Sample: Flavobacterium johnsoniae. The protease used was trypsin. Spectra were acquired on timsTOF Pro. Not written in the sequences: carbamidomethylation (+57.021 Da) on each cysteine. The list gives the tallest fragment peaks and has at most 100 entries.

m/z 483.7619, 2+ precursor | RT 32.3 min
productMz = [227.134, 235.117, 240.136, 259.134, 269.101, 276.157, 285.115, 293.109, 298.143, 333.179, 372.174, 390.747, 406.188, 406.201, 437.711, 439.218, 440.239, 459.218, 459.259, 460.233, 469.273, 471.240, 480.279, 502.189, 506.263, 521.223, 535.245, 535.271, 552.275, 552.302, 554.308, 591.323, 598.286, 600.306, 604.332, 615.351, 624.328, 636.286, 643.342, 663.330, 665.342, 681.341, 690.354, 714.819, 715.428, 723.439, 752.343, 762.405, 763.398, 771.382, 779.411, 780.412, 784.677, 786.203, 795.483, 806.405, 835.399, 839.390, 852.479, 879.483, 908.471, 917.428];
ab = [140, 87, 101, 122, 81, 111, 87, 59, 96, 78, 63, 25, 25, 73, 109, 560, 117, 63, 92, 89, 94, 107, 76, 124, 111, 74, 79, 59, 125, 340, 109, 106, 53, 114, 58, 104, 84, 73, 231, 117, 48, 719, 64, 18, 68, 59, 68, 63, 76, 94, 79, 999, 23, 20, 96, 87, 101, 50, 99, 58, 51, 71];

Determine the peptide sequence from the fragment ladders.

Neutral mass 965.509 Da (precursor m/z 483.7619, 2+).

y ions in order from the C-terminus, measured from water plus a proton (19.018):
y2 276.157: +257.139 = possibly E + K, or R + T
y3 439.218: +163.061 = Y
y4 552.302: +113.084 = L/I
y5 681.341: +129.039 = E
y6 780.412: +99.071 = V
y7 879.483: +99.071 = V
Gap from the last y ion to MH+: 87.03 = S

These steps get as far as SVVELY(257.139 Da), leaving the gaps open. L stands for leucine or isoleucine, which have the same mass.

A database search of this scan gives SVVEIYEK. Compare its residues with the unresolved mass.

The gap of 257.139 is EK, calculated 257.138.
Whole peptide: calculated 965.507 Da, measured 965.509.

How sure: 99%
Identified fragments: y2 276.157, y3 439.218, y7++ 440.239, y4-NH3 535.271, y4 552.302, y5-H2O 663.330, y5 681.341, y6-H2O 762.405, y6-NH3 763.398, y6 780.412, y7 879.483